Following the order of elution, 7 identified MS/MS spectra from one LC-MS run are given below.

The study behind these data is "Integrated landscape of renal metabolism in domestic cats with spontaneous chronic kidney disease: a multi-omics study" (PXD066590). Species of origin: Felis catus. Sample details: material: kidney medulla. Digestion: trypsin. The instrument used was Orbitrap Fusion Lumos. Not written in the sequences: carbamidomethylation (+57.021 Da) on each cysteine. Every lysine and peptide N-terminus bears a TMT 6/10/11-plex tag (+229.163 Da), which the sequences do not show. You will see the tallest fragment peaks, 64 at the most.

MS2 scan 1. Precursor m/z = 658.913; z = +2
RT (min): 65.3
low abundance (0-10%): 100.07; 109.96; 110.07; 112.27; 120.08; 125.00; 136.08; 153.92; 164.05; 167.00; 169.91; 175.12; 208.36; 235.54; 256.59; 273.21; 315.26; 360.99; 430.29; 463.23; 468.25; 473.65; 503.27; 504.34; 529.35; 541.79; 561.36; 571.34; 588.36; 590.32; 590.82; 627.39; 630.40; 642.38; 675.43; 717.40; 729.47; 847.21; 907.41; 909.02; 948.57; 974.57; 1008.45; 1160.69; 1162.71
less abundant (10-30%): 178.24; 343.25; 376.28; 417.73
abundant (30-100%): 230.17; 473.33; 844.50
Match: LSVTVDPK - 0.99
PTMs: only the fixed ones
Neutral mass: 1315.811 Da
Ion assignments:
230.17 whole tag
315.26 a(1)
343.25 b(1)
376.28 y(1)
430.29 b(2)
473.33 y(2)
529.35 b(3)
588.36 y(3)
630.40 b(4)
729.47 b(5)
844.50 b(6)
974.57 y(7)

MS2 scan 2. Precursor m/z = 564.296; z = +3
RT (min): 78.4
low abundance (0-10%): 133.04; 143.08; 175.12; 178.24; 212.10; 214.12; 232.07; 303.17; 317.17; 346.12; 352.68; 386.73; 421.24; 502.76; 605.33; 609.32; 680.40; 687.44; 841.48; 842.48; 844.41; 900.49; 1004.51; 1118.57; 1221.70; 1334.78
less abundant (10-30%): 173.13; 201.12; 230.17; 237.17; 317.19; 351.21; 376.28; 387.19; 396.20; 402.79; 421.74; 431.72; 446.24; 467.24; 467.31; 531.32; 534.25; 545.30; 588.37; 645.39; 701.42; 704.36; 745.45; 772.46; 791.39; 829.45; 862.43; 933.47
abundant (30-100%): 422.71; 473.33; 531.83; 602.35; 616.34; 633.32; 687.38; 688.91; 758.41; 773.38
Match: CSGVASAAAAAVEAAR - 0.99
PTMs: only the fixed ones
Neutral mass: 1689.866 Da
Ion assignments:
133.04 imm C(cam)
175.12 y(1)
214.12 internal AAA
230.17 whole tag
317.19 y(3)
446.24 y(4)
534.25 b(3)
545.30 y(5)
605.33 a(4)
616.34 y(6)
633.32 b(4)
687.38 y(7)
704.36 b(5)
758.41 y(8)
773.38 b(6)-H2O
791.39 b(6)
829.45 y(9)
844.41 b(7)-H2O
862.43 b(7)
900.49 y(10)
933.47 b(8)
1004.51 b(9)

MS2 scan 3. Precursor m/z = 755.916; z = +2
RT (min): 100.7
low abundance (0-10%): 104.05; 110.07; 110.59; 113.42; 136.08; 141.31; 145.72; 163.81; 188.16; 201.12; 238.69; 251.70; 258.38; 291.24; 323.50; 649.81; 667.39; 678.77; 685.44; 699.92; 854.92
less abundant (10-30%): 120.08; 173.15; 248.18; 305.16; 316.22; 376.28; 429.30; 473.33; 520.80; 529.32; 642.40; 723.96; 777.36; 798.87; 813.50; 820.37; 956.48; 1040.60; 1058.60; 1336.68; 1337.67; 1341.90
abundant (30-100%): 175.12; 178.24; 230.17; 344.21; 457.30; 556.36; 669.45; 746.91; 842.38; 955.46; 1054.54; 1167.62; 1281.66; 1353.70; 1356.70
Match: NIVLSGGSTMFR - 0.99
PTMs: only the fixed ones
Neutral mass: 1509.817 Da
Ion assignments:
104.05 imm M
120.08 imm F
175.12 y(1)
201.12 internal LS
230.17 whole tag
305.16 y(2)-NH3
316.22 a(1)
344.21 b(1)
429.30 a(2)
457.30 b(2)
556.36 b(3)
669.45 b(4)
746.91 parent-H2O++
813.50 b(6)
842.38 y(8)
955.46 y(9)
1040.60 b(9)-H2O
1054.54 y(10)
1058.60 b(9)
1167.62 y(11)

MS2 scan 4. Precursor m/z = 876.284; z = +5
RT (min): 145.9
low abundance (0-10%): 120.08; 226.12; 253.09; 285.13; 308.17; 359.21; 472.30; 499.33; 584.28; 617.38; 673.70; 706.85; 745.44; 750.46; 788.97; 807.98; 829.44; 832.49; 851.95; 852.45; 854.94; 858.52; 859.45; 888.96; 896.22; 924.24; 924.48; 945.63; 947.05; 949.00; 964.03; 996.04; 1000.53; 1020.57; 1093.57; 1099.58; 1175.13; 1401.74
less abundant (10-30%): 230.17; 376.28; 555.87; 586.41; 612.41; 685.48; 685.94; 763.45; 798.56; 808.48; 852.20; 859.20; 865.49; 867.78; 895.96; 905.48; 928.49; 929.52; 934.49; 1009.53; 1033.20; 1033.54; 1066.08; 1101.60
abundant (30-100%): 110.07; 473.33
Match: EIPAKIIFEDDQCLAFHDISPQAPTHFLVIPK - 0.99
PTMs: only the fixed ones
Neutral mass: 4376.384 Da
Ion assignments:
110.07 imm H
120.08 imm F
226.12 internal PQ
230.17 whole tag
253.09 internal HD
285.13 internal FH
359.21 b(1)
376.28 y(1)
472.30 b(2)
473.33 y(2)
499.33 b(5)++
555.87 b(6)++
586.41 y(3)
612.41 b(7)++
685.48 y(4)
685.94 b(8)++
750.46 b(9)++
788.97 y(12)++
798.56 y(5)
807.98 b(10)++
829.44 b(17)+++
832.49 y(13)++
865.49 b(11)++
867.78 b(18)+++
905.48 b(19)+++
929.52 b(12)++
934.49 b(20)+++
945.63 y(6)
1000.53 b(13)-H2O++
1009.53 b(13)++
1033.20 b(23)+++
1033.54 b(23)+++ isotope
1066.08 b(14)++
1101.60 b(15)++
1175.13 b(16)++

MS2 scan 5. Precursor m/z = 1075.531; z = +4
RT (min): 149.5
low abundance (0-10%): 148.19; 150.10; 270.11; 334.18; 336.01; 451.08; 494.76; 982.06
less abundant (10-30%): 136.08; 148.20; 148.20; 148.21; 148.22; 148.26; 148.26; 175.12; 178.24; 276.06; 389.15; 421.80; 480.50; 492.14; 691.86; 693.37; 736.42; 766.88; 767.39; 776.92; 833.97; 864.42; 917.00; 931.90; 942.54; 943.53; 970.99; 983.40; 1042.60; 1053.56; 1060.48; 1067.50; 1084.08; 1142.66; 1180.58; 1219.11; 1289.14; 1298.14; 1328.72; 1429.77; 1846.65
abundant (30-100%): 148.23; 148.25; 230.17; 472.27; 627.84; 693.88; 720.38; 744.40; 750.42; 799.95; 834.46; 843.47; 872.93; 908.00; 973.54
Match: IMRPTDVPDQGLLCDLLWSDPDKDVQGWGENDR - 0.90
PTMs: only the fixed ones
Neutral mass: 4298.095 Da
Ion assignments:
175.12 y(1)
230.17 whole tag
389.15 internal LCD
472.27 b(6)++
627.84 b(9)++
691.86 b(10)++
720.38 b(11)++
766.88 y(11)++
767.39 y(11)++ isotope
776.92 b(12)++
864.42 y(13)-NH3++
872.93 y(13)++
943.53 b(6)
970.99 b(15)++
1042.60 b(7)
1060.48 y(9)
1084.08 b(17)++
Further peaks fit a co-eluting peptide: IGKPDECAGIVSFLCSEDASYITGETVVVGGGTPSRL/4 at m/z 1075.80, with y(8) 744.40, y(9) 843.47, y(10) 942.54, y(14) 1328.72, y(15) 1429.77

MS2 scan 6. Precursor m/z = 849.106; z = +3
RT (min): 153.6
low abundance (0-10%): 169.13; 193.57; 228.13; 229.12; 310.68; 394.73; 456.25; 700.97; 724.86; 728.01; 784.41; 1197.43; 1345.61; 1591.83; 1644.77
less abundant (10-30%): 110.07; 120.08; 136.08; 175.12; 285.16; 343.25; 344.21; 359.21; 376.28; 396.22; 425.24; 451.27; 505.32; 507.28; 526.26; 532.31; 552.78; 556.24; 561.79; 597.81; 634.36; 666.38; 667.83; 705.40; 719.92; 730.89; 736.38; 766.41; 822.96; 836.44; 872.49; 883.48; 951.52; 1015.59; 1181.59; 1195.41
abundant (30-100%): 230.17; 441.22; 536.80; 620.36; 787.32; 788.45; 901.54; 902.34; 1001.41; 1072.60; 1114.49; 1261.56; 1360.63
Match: NYLPAINGIVFLVDCADHER - 0.99
PTMs: only the fixed ones
Neutral mass: 2544.296 Da
Ion assignments:
110.07 imm H
120.08 imm F
136.08 imm Y
175.12 y(1)
228.13 internal IN
230.17 whole tag
285.16 internal ING
344.21 b(1)
396.22 internal PAIN
441.22 y(3)
507.28 b(2)
556.24 y(4)
620.36 b(3)
787.32 y(6)
788.45 b(5)
901.54 b(6)
902.34 y(7)
1001.41 y(8)
1072.60 b(8)
1114.49 y(9)
1261.56 y(10)
1360.63 y(11)
1644.77 y(14)

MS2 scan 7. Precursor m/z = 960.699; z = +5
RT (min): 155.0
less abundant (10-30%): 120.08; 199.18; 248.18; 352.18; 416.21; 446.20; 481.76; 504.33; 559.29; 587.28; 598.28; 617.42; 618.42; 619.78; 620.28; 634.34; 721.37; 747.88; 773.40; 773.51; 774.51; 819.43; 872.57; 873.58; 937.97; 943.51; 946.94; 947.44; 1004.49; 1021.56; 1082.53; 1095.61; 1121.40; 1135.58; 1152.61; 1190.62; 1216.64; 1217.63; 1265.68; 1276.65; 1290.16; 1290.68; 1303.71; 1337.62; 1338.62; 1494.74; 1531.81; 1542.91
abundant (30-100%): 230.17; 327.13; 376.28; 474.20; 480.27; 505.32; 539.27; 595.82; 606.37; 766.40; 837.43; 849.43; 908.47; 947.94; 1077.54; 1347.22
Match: SYPGSQLDILIDQGKDDQFLSDGQLLPDNFIAACTEK - 0.99
PTMs: only the fixed ones
Neutral mass: 4798.459 Da
Ion assignments:
120.08 imm F
230.17 whole tag
327.13 internal PDN
376.28 y(1)
474.20 internal PDNF
480.27 b(2)
505.32 y(2)
587.28 internal PDNFI
598.28 internal PGSQLD
606.37 y(3)
634.34 b(4)
721.37 b(5)
747.88 y(11)++
766.40 y(4)
819.43 y(5)-H2O
837.43 y(5)
849.43 b(6)
908.47 y(6)
1021.56 y(7)
1077.54 b(8)
1152.61 b(17)++
1190.62 b(9)
1216.64 b(18)++
1303.71 b(10)
1494.74 y(11)
1531.81 b(12)